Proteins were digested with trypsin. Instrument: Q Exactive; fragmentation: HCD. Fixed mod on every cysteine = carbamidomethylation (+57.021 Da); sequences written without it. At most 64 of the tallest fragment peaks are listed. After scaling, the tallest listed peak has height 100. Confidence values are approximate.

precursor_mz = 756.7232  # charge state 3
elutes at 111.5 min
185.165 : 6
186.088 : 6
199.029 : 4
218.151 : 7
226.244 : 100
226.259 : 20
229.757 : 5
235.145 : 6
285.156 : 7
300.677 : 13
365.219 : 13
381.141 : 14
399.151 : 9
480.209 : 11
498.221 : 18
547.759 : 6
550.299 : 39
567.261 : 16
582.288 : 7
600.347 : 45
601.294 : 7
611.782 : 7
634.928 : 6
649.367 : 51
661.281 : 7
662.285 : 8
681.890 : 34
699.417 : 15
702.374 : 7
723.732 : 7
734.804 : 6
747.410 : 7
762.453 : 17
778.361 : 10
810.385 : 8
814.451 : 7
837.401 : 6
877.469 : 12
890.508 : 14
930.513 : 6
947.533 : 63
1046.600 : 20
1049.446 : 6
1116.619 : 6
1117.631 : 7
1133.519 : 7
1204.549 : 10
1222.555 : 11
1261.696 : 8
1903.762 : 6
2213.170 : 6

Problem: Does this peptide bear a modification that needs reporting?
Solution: Modifications to report: none.

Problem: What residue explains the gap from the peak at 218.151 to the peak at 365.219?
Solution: The spacing comes out at 147.068. That corresponds to phenylalanine (F), residue mass 147.068.

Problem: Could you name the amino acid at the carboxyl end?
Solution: Lysine [K].

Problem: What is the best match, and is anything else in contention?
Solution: EGETVYVSAASGAVGQLVGQFAK, 99%

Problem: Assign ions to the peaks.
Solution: 218.151 -> y2, 365.219 -> y3, 550.299 -> y5, 649.367 -> y6, 762.453 -> y7, 890.508 -> y8, 947.533 -> y9, 1046.600 -> y10, 1117.631 -> y11, 1261.696 -> y13, 778.361 -> b7, 1222.555 -> b13, 930.513 -> y9-NH3, 399.151 -> b4-H2O, 498.221 -> b5-H2O, 661.281 -> b6-H2O, 1133.519 -> b12-H2O, 1204.549 -> b13-H2O, 186.088 -> internal GQ, 285.156 -> internal VGQ

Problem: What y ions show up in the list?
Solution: y2, y3, y5, y6, y7, y8, y9, y10, y11 and y13.

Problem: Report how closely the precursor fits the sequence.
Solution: A theoretical m/z of 756.7217 puts the error at +1.9 ppm.

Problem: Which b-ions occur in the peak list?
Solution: b7 and b13.